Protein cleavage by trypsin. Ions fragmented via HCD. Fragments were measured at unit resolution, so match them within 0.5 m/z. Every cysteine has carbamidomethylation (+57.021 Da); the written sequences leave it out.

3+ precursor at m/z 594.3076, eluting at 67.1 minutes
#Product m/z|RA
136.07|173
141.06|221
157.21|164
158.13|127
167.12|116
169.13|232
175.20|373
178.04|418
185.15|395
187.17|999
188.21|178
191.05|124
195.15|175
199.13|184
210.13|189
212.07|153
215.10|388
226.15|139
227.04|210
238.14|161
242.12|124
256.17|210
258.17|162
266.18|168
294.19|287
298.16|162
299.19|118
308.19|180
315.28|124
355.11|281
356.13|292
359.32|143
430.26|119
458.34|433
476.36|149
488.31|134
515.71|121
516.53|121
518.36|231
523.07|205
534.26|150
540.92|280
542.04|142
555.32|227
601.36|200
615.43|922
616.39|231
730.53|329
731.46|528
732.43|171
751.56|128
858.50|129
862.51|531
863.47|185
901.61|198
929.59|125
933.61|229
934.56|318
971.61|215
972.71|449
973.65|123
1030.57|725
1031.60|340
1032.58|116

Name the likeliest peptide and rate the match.
LALCPPVPASCPELTR, near certain

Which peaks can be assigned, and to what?
615.43: y(5), 1030.57: y(9), 862.51: y(7), 458.34: b(4), 185.15: b(2), 175.20: y(1), 1031.60: y(9) isotope, 518.36: y(4), 616.39: y(5) isotope, 933.61: y(8), 555.32: b(5), 901.61: b(9)-H2O, 863.47: y(7) isotope, 195.15: y(3)²⁺, 157.21: a(2) or y(1)-H2O, 751.56: b(7)

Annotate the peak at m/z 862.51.
The peak at m/z 862.51 belongs to y(7), i.e. the last 7 residues (SCPELTR), charge 1+.

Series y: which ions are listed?
y1, y3, y4, y5, y7, y8 and y9.